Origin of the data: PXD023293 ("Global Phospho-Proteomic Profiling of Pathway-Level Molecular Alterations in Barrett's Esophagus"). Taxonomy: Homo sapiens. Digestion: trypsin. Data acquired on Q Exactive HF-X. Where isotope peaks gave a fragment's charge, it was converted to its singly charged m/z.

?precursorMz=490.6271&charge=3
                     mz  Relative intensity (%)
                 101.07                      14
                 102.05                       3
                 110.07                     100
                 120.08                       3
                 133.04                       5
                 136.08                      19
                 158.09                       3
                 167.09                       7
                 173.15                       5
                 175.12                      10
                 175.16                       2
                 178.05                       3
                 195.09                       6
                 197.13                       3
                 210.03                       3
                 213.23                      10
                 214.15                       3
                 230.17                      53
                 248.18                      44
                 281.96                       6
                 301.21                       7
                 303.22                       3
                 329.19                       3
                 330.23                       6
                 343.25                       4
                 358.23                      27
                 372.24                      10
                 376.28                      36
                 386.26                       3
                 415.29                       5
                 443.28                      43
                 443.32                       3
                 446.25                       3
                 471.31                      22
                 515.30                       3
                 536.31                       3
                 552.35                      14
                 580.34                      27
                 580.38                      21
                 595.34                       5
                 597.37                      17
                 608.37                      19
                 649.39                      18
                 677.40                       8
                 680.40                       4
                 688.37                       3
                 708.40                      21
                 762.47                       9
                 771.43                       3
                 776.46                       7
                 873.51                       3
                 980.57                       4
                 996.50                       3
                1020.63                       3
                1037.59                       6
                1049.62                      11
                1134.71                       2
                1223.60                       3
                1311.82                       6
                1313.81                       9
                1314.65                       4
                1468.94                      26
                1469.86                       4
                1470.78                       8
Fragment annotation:
376.28,y1+ +K(tmt)
649.39,y3+ +C(cam)L
762.47,y4+ +L
301.21,b1+ +(tmt)-A
372.24,b2+ +A
443.28,b3+ +A
580.34,b4+ +H
708.40,b5+ +Q
873.51,y5-NH3+
415.29,a3+
552.35,a4+
680.40,a5+
1469.86,precursor+
101.07,imm Q
110.07,imm H
133.04,imm C(cam)
230.17,tag ion
Proposed sequence: (tmt)-AAAHQLC(cam)LK(tmt)
Certainty: near certain
Mods: a TMT 6/10/11-plex tag on the N-terminus, carbamidomethylation on C7 and a TMT 6/10/11-plex tag on K9
Formula: C59[13C]8H114N16[15N]2O16S
Calculated mass: 1468.8590 Da
Share of listed intensity explained: 49%
Precursor neutral mass: 1468.859 Da